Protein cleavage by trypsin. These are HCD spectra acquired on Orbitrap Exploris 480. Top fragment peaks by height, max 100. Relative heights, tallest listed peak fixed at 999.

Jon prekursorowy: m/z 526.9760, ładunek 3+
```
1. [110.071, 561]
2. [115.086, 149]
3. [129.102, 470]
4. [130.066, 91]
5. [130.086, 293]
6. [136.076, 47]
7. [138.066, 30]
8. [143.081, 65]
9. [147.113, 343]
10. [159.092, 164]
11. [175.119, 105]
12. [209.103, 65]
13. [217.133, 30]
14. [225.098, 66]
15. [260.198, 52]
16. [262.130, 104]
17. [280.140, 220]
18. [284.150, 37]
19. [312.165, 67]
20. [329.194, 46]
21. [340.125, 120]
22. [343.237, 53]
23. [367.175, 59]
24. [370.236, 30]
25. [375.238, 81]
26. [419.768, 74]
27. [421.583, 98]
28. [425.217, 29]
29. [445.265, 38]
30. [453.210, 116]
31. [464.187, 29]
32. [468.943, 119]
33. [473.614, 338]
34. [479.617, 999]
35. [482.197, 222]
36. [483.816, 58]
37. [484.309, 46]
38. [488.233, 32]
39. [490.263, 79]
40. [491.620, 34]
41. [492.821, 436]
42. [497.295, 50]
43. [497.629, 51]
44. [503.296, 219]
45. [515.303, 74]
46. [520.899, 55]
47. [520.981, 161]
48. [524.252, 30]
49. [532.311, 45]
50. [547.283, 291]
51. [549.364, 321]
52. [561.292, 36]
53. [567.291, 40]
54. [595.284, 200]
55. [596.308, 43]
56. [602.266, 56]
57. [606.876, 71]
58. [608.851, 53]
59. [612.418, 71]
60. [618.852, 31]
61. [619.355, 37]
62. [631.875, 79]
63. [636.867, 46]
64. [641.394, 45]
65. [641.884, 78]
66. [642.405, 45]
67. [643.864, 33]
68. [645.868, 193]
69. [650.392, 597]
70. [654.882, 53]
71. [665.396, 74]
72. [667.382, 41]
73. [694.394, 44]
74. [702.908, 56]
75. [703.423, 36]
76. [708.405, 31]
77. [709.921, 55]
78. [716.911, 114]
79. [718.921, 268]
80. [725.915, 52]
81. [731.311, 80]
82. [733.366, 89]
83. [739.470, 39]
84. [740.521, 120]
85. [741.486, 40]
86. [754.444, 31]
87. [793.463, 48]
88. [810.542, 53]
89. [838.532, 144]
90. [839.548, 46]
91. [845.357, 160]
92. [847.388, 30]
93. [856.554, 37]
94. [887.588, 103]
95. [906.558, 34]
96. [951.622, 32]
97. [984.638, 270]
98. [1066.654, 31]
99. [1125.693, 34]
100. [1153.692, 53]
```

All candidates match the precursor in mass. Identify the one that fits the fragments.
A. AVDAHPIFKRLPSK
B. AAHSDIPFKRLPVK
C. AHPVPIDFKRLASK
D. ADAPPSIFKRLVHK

Option B. Matched fragment ions of the b and y series: 4 for A, 20 for B, 4 for C and 3 for D.

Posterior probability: 99%
Fragment annotation:
mz,ion
479.617,y12^3
650.392,y11^2
110.071,H immonium
129.102,y1-H2O
492.821,y8^2
147.113,y1
549.364,y9^2
130.086,y1-NH3
984.638,y8
718.921,y12^2
482.197,b5
280.140,b3
503.296,y13^3
595.284,b6
520.981,prec-H2O^3
115.086,a2
740.521,y6
340.125,internal HSD
453.210,internal HSDI
716.911,b13^2
262.130,b3-H2O
887.588,y7
641.884,y11-NH3^2
606.876,y10^2
612.418,y5
225.098,internal HS
143.081,b2
209.103,internal AH
367.175,b4
709.921,y12-H2O^2
343.237,y3
484.309,y8-NH3^2
642.405,internal PFKRL
641.394,y11-H2O^2
667.382,b12^2
567.291,a6
619.355,b11^2 13C
618.852,b11^2
708.405,b13-NH3^2
754.444,y13^2
464.187,b5-H2O
Apparently also in the isolation window: MRAENENWGDTVR (3+), giving y1 175.119, y3 375.238, b4 488.233, y4 490.263, y5 547.283, b6 731.311, y6 733.366, b7 845.357